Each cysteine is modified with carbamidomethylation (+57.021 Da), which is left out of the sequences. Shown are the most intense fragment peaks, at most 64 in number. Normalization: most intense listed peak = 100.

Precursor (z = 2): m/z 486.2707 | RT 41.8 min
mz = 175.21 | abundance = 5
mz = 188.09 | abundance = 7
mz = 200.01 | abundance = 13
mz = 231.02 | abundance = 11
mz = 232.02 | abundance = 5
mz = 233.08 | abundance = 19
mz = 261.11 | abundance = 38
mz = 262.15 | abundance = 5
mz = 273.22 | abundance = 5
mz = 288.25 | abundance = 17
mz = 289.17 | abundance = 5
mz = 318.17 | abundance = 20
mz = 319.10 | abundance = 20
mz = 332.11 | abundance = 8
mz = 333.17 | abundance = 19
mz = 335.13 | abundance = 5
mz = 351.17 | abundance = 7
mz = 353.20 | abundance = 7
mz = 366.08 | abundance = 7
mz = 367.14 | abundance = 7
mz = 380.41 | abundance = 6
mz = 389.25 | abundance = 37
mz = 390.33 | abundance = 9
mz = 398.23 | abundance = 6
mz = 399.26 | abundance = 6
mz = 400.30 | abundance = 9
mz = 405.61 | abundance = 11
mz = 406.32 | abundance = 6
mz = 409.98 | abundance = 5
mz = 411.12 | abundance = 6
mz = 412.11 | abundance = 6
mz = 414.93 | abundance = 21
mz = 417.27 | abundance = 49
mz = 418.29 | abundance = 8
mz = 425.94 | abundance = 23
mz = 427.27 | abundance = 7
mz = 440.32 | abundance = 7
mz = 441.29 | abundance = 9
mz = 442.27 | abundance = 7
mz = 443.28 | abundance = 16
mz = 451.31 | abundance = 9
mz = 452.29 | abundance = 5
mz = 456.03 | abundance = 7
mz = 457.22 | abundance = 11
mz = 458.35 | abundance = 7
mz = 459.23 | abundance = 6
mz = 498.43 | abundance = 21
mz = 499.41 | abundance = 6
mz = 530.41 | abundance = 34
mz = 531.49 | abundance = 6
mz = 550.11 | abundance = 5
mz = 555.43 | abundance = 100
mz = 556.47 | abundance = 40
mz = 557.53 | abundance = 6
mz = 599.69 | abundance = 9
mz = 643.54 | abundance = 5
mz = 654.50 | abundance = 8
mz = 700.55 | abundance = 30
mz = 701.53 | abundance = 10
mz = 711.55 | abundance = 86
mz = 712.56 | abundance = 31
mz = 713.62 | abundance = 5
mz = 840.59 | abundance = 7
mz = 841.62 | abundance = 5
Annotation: 175.21 [y(1)], 233.08 [a(2)], 261.11 [b(2)], 288.25 [y(2)], 318.17 [b(3)], 417.27 [b(4)], 418.29 [b(4) iso1], 498.43 [y(4)], 499.41 [y(4) iso1], 555.43 [y(5)], 556.47 [y(5) iso1], 654.50 [y(6)], 711.55 [y(7)], 712.56 [y(7) iso1], 840.59 [y(8)]
Suggested sequence: MEGVGPILR - confident, 99%
Modifications: none | Monoisotopic mass: 970.5270 Da | Precursor mass error: -0.1 ppm | Bond coverage: 7 of 8 | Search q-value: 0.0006 | Observed mass: 970.527 Da | Order not shown by the fragments: P6-I7

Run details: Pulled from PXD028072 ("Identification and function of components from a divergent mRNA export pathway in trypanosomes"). Biological source: Trypanosoma cruzi Dm28c. Experimental condition: strain: Dm28c; genotype: wild type. The proteins had been digested by trypsin. The mass spectrometer was LTQ Orbitrap XL ETD. Fragment tolerance: 0.5 m/z.